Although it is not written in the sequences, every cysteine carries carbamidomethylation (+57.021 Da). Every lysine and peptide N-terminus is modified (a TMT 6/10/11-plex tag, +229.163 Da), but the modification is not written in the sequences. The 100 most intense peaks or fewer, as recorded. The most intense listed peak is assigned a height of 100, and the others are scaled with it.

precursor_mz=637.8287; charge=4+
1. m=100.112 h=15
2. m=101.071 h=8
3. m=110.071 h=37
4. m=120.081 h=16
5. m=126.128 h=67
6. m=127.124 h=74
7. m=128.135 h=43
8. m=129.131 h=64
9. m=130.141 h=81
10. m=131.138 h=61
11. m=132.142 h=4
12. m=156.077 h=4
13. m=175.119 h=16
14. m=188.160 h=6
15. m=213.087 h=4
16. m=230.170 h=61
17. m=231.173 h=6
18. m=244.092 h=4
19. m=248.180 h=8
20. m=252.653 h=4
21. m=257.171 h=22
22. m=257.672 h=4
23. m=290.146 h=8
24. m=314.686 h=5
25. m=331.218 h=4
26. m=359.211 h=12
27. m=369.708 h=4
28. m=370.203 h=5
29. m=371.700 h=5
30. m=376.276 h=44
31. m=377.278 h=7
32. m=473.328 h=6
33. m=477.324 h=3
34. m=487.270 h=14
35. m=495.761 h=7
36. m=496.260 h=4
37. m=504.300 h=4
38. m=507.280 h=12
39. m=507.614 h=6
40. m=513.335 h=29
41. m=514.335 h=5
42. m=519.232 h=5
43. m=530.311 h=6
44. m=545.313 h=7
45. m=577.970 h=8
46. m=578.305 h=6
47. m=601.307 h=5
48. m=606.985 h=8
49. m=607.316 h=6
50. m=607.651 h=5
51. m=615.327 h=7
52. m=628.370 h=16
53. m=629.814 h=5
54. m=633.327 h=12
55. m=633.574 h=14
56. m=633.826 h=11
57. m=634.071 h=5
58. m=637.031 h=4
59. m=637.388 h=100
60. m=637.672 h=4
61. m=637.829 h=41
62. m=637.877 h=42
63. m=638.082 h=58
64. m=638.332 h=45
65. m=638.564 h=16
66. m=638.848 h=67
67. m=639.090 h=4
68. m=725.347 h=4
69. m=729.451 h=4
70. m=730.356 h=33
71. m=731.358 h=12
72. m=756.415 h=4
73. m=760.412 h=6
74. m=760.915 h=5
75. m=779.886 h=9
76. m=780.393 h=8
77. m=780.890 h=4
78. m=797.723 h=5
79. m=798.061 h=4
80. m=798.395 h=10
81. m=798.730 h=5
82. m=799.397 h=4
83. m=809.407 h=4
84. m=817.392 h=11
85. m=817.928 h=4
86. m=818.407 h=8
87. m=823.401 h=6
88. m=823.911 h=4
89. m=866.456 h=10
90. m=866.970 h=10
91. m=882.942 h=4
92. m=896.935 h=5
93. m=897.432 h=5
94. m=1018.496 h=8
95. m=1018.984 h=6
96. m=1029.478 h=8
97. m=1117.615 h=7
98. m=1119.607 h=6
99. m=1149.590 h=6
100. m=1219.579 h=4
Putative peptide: EQQDSPDGKDSFQDHK - very high
Modified residues: only the fixed ones; Calculated monoisotopic mass: 2547.2810 Da; Share of listed intensity explained: 72%; Cleavages seen: 13 of 15; Protein: Alpha-2-antiplasmin (SERPINF2, P28800); Stretches of unproven order: G8-D10
Peak labels: {"130.141": "reporter ion", "127.124": "reporter ion", "126.128": "reporter ion", "129.131": "reporter ion", "131.138": "reporter ion", "230.170": "whole tag", "638.082": "prec++++ isotope", "638.332": "prec++++ 2nd isotope", "376.276": "y_1", "128.135": "reporter ion", "637.829": "prec++++", "110.071": "imm. H", "730.356": "b_4", "513.335": "y_2", "257.171": "y_2++", "628.370": "y_3", "120.081": "imm. F", "487.270": "b_2", "633.574": "prec-NH3++++", "731.358": "b_4 isotope", "507.280": "y_9+++", "359.211": "b_1", "633.327": "prec-H2O++++", "633.826": "prec-NH3++++ isotope", "817.392": "b_5", "866.456": "y_11++", "779.886": "b_10++", "780.393": "b_10++ isotope", "606.985": "y_12+++", "101.071": "imm. Q", "1018.496": "b_14++", "1029.478": "b_7", "577.970": "y_11+++", "495.761": "y_6++", "615.327": "b_3", "377.278": "y_1 isotope", "507.614": "y_9+++ isotope", "578.305": "y_11+++ isotope", "231.173": "whole tag isotope", "607.316": "y_12+++ isotope", "530.311": "int. DGK", "823.401": "b_11++", "760.412": "y_9++", "514.335": "y_2 isotope", "370.203": "y_4-NH3++", "634.071": "prec-NH3++++ 2nd isotope", "607.651": "y_12+++ 2nd isotope", "896.935": "b_12++", "897.432": "b_12++ isotope", "314.686": "y_3++", "760.915": "y_9++ isotope", "331.218": "a_1", "823.911": "b_11++ isotope", "496.260": "y_6++ isotope", "756.415": "y_4", "213.087": "int. PD", "809.407": "y_10-NH3++", "780.890": "b_10++ 2nd isotope", "257.672": "y_2++ isotope", "369.708": "y_4-H2O++", "817.928": "y_10++", "132.142": "reporter ion isotope", "244.092": "int. QD"}

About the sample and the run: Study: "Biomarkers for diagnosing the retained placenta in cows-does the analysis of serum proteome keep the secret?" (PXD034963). Biological source: Bos taurus. Experimental condition: material: serum; time: 12-24 h after calving; mixed groups: retained placenta and physiologic puerperium samples plus pooled internal standard. Peptides were produced with trypsin as the protease. The peptides were measured on Q Exactive.